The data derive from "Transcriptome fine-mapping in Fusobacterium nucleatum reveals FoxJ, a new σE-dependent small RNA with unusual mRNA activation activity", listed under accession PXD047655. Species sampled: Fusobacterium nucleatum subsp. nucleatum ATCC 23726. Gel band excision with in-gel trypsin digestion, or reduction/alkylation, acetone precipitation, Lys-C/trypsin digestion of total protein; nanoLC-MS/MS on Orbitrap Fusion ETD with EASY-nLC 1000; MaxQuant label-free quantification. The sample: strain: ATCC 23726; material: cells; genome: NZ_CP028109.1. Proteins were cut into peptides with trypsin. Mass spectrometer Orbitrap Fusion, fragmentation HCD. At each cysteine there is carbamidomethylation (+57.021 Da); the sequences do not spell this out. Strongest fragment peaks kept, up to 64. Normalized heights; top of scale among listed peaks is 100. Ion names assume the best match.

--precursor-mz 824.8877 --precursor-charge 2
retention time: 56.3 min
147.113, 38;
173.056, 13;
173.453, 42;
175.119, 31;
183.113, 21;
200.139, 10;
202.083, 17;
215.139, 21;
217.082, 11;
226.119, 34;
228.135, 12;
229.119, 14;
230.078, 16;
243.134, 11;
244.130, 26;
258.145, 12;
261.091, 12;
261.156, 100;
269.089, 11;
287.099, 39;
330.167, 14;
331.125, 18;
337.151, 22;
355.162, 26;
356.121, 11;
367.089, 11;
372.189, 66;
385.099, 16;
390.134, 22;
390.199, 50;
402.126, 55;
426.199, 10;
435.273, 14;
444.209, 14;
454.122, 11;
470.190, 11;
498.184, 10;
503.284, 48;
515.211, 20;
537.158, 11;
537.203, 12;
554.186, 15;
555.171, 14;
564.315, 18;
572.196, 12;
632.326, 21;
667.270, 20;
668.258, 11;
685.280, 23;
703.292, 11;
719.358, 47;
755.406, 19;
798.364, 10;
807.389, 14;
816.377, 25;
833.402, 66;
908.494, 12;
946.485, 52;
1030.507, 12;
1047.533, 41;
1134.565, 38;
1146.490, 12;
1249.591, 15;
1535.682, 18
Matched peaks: 147.113 is y1; 173.056 is N[Deamidated]G internal; 200.139 is LN-CO internal; 202.083 is NS internal; 215.139 is TL internal; 217.082 is SE internal; 228.135 is LN internal; 229.119 is b2; 230.078 is ND internal; 243.134 is EI internal; 244.130 is y2-NH3; 258.145 is a3; 261.156 is y2; 287.099 is N[Deamidated]GN internal; 330.167 is SEI internal; 331.125 is NSE internal; 372.189 is y3-H2O; 390.199 is y3; 402.126 is N[Deamidated]GND internal; 444.209 is LNSE internal; 498.184 is b5-NH3; 503.284 is y4; 515.211 is b5; 632.326 is y5; 685.280 is b7-H2O; 703.292 is b7; 719.358 is y6; 798.364 is b8-H2O; 816.377 is b8; 833.402 is y7; 946.485 is y8; 1030.507 is y9-NH3; 1047.533 is y9; 1134.565 is y10; 1146.490 is b11; 1249.591 is y11; 1535.682 is y14
Top candidate: IN[Deamidated]GNDSTLNSEIENK (firm, 98%)
Modifications: deamidation on N2
Chemical formula: C66H109N19O30
Calculated monoisotopic mass: 1647.7588 Da
Mass error: +1.3 ppm
Explained intensity: 69%
Protein: Uncharacterized protein (HMPREF0397_1798, D5RF13)
Location: 194-208
Species: Fusobacterium nucleatum
Measured neutral mass: 1647.761 Da